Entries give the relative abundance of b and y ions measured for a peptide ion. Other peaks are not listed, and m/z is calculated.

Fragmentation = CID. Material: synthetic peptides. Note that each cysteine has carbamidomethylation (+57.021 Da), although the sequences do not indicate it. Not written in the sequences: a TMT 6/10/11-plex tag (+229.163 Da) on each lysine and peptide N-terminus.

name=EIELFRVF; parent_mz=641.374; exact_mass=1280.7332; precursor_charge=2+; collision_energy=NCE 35
mass, Rel. Int., annotation
568.324, 100.0, y4
509.300, 88.0, b6++
601.339, 56.0, b3
714.424, 50.0, b4
558.834, 45.0, b7++
681.408, 34.0, y5
359.213, 26.0, b1
923.535, 24.0, y7
861.492, 21.0, b5
472.297, 13.0, b2
810.451, 13.0, y6
421.256, 4.0, y3
265.155, 3.0, y2
405.729, 2.0, y6++

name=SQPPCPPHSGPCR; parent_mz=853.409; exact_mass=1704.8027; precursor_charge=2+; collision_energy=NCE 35
mass, Rel. Int., annotation
1261.557, 100.0, y11
907.420, 47.0, y8
445.261, 45.0, b2
799.397, 38.0, b5
810.368, 23.0, y7
631.282, 21.0, y11++
1164.504, 21.0, y10
686.337, 13.0, b11++
576.256, 12.0, y5
317.202, 9.0, b1
713.315, 8.0, y6
489.224, 7.0, y4
565.784, 6.0, b8++
609.300, 6.0, b9++
1130.561, 6.0, b8
1217.594, 6.0, b9
432.202, 5.0, y3
542.314, 5.0, b3
582.755, 4.0, y10++
695.311, 4.0, y12++
766.353, 4.0, b12++
1067.451, 4.0, y9
1389.615, 4.0, y12
454.214, 3.0, y8++
534.229, 2.0, y9++
1274.615, 2.0, b10
1371.668, 2.0, b11
357.161, 1.0, y6++
637.811, 1.0, b10++
993.503, 1.0, b7

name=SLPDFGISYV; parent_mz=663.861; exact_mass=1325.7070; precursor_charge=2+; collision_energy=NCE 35
mass, Rel. Int., annotation
959.540, 100.0, b7
642.366, 52.6, b4
1046.572, 42.1, b8
368.182, 31.6, y3
281.150, 21.1, y2
430.286, 15.8, b2
481.266, 15.8, y4
789.434, 15.8, b5
846.456, 15.8, b6
538.287, 10.5, y5
685.356, 10.5, y6
897.435, 10.5, y8
1010.519, 10.5, y9

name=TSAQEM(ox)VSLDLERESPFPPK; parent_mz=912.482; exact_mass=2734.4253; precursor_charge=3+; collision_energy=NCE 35
mass, Rel. Int., annotation
714.906, 100.0, y10++
570.381, 50.0, y3
376.276, 37.5, y1
1083.533, 37.5, b17++
593.843, 25.0, y8++
746.388, 25.0, b5
814.502, 25.0, y5
872.478, 25.0, y13++
893.424, 12.5, b6
1307.635, 12.5, b10

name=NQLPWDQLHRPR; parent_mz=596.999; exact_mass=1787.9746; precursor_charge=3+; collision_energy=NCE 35
mass, Rel. Int., annotation
585.356, 100.0, b3
403.741, 98.5, y6++
565.332, 50.0, y4
983.515, 47.0, b6
554.294, 33.3, y8++
807.939, 27.3, b11++
472.272, 25.8, b2
659.362, 16.7, y10++
272.172, 15.1, y2
759.412, 13.6, b10++
681.362, 12.1, b9++
723.392, 12.1, y11++
806.474, 12.1, y6
602.820, 9.1, y9++
344.213, 7.6, b1
428.273, 7.6, y3
461.254, 7.6, y7++
678.416, 7.6, y5
682.409, 7.6, b4
283.169, 4.5, y4++
339.712, 4.5, y5++
868.488, 4.5, b5
1111.573, 4.5, b7
1224.657, 4.5, b8
175.119, 3.0, y1
921.501, 3.0, y7
1204.633, 3.0, y9

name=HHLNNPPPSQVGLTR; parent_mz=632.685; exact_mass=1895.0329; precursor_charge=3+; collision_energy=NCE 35
mass, Rel. Int., annotation
526.298, 100.0, y10++
471.759, 30.0, b6++
423.233, 29.0, b5++
845.458, 29.0, b5
954.537, 23.0, y9
617.372, 15.0, b3
1051.589, 15.0, y10
477.772, 14.0, y9++
857.484, 11.0, y8
504.288, 9.0, b2
366.211, 8.0, b4++
612.328, 7.0, b9++
731.415, 7.0, b4
446.272, 5.0, y4
367.229, 4.0, b1
520.285, 4.0, b7++
583.320, 4.0, y11++
309.190, 3.0, b3++
429.246, 3.0, y8++
545.341, 3.0, y5
696.883, 3.0, y13++
725.891, 3.0, b11++
861.468, 3.0, b14++
252.648, 2.0, b2++
765.413, 2.0, y14++
1165.632, 2.0, y11
568.812, 1.0, b8++
673.399, 1.0, y6
760.431, 1.0, y7
810.944, 1.0, b13++

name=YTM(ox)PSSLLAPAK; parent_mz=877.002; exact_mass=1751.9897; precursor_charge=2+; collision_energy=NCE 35
mass, Rel. Int., annotation
544.366, 100.0, y3
1112.688, 43.0, y9
615.403, 38.0, y4
1209.639, 33.0, b9
376.276, 23.0, y1
641.317, 19.0, b3
728.487, 19.0, y5
494.281, 18.0, b2
1138.602, 16.0, b8
393.234, 14.0, b1
841.571, 9.0, y6
1025.517, 8.0, b7
928.603, 6.0, y7
1360.771, 5.0, y11
912.433, 4.0, b6
447.313, 3.0, y2
825.401, 3.0, b5
1259.723, 3.0, y10
1377.729, 3.0, b11
1015.635, 2.0, y8

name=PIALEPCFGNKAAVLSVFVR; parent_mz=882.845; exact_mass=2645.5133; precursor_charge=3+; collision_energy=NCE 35
mass, Rel. Int., annotation
947.532, 100.0, y15++
753.471, 48.0, b5
850.524, 38.0, b6
1104.114, 30.0, y18++
1068.595, 23.0, y17++
914.513, 19.0, b13++
1236.708, 18.0, b19++
624.428, 17.0, b4
511.344, 16.0, b3
819.509, 16.0, y7
843.476, 16.0, b11++
1020.589, 14.0, b15++
818.990, 13.0, y13++
440.307, 12.0, b2
961.583, 12.0, y9
964.047, 11.0, b14++
745.456, 10.0, y12++
1012.053, 10.0, y16++
1160.656, 9.0, y19++
720.440, 8.0, y6
1064.105, 7.0, b16++
1187.174, 7.0, b18++
607.356, 6.0, y5
716.945, 6.0, y11++
890.546, 6.0, y8
659.924, 5.0, y10++
1113.640, 5.0, b17++
1894.057, 4.0, y15
520.324, 3.0, y4
1010.554, 3.0, b7
1157.623, 3.0, b8
1214.644, 3.0, b9
1318.841, 2.0, y10
1489.905, 2.0, y12
899.006, 1.0, y14++

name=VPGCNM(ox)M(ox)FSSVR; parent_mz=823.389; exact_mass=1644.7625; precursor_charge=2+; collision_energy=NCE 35
mass, Rel. Int., annotation
1317.538, 100.0, y11
329.239, 86.0, b1
659.273, 67.0, y11++
595.320, 12.0, y5
889.391, 12.0, y7
502.220, 10.0, y8++
643.344, 6.0, b4
1003.434, 5.0, y8
1471.658, 4.0, b11
448.251, 3.0, y4
742.355, 3.0, y6
757.386, 3.0, b5
361.219, 2.0, y3
1198.526, 2.0, b8
1220.486, 2.0, y10
1285.558, 2.0, b9
483.313, 1.0, b3
904.422, 1.0, b6
1051.457, 1.0, b7
1163.464, 1.0, y9

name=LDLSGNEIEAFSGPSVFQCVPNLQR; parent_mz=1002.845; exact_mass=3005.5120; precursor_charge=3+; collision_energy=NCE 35
mass, Rel. Int., annotation
627.357, 100.0, y5
1418.736, 30.0, b11
1161.583, 22.0, y9
1271.668, 13.0, b10
1505.769, 13.0, b12
581.295, 12.0, y9++
722.872, 12.0, y12++
751.383, 12.0, y13++
726.426, 11.0, y6
886.456, 11.0, y7
1071.588, 11.0, b8
1200.631, 9.0, b9
1562.790, 8.0, b13
868.433, 7.0, y15++
343.254, 6.0, b1
958.504, 6.0, b7
1014.515, 6.0, y8
1501.758, 6.0, y13
571.365, 5.0, b3
1444.737, 5.0, y12
658.397, 4.0, b4
794.899, 4.0, y14++
903.951, 4.0, y16++
1260.652, 4.0, y10
416.262, 2.0, y3
458.281, 2.0, b2
1218.584, 2.0, y22++
1332.640, 2.0, y24++
1588.790, 2.0, y14
303.178, 1.0, y2
443.732, 1.0, y7++
530.305, 1.0, y4
715.419, 1.0, b5
968.473, 1.0, y17++
1146.557, 1.0, y20++
1175.068, 1.0, y21++

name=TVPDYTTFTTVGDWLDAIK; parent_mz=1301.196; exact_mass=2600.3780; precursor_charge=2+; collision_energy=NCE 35
mass, Rel. Int., annotation
974.587, 100.0, y6
1146.636, 94.0, y8
1627.805, 72.0, b13
642.366, 65.0, b4
560.397, 59.0, y3
1255.641, 55.0, b9
430.286, 38.0, b2
1695.916, 34.0, y13
1447.799, 32.0, y11
1960.026, 32.0, y15
1346.752, 28.0, y10
1154.593, 26.0, b8
1455.757, 24.0, b11
1796.963, 24.0, y14
805.429, 22.0, b5
1594.868, 20.0, y12
1089.614, 19.0, y7
1245.704, 19.0, y9
489.360, 15.0, y2
376.276, 14.0, y1
906.477, 13.0, b6
675.424, 12.0, y4
1007.525, 12.0, b7
1926.969, 12.0, b15
1356.688, 9.0, b10
898.985, 7.0, y14++
527.339, 6.0, b3
1136.091, 6.0, y18++
788.508, 5.0, y5
1512.778, 5.0, b12
848.461, 4.0, y13++
673.880, 3.0, y10++
1038.030, 3.0, y16++
1813.885, 3.0, b14
623.356, 2.0, y9++
980.517, 2.0, y15++
797.938, 1.0, y12++

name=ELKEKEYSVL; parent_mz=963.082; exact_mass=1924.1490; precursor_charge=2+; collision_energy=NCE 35
mass, Rel. Int., annotation
848.000, 100.0, b8++
722.953, 68.0, b6++
897.534, 60.0, b9++
804.484, 46.0, b7++
783.979, 23.0, y9++
829.555, 17.0, b3
658.431, 16.0, b5++
1096.609, 7.0, y7
1453.867, 6.0, y8
727.437, 5.0, y8++
359.213, 4.0, b1
1566.951, 4.0, y9
967.566, 3.0, y6
472.297, 1.0, b2
1315.855, 1.0, b5
1444.898, 1.0, b6
1607.961, 1.0, b7

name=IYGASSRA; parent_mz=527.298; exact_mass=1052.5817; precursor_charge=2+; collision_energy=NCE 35
mass, Rel. Int., annotation
711.342, 100.0, y7
482.774, 72.0, b7++
634.376, 55.0, b4
343.254, 47.0, b1
721.408, 39.0, b5
548.279, 34.0, y6
506.318, 30.0, b2
808.440, 26.0, b6
563.339, 19.0, b3
420.220, 6.0, y4
333.188, 3.0, y3
246.156, 2.0, y2